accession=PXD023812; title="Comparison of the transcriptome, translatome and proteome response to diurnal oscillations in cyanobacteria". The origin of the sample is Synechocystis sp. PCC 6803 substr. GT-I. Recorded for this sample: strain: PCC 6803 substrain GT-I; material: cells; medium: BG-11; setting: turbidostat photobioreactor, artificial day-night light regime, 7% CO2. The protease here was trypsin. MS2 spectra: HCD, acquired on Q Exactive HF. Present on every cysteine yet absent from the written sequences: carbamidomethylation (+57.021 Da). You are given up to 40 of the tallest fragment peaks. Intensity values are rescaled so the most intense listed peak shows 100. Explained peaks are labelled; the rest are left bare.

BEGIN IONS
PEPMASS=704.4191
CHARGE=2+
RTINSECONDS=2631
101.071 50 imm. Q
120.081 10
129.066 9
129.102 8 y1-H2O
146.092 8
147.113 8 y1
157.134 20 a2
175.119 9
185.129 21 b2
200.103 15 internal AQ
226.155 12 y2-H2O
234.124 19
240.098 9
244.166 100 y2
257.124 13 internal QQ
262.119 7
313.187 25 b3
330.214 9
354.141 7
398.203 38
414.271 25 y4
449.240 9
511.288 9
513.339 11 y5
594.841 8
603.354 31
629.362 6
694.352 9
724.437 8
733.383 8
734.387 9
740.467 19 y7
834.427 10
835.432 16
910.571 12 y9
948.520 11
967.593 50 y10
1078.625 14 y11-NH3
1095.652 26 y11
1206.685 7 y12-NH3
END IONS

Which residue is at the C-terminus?
K, lysine.

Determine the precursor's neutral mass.
1406.824 Da, from (m/z − 1.00728) × 2.

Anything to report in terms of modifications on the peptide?
No, none to report.

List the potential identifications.
IAQQGGINLVGIPK 0.99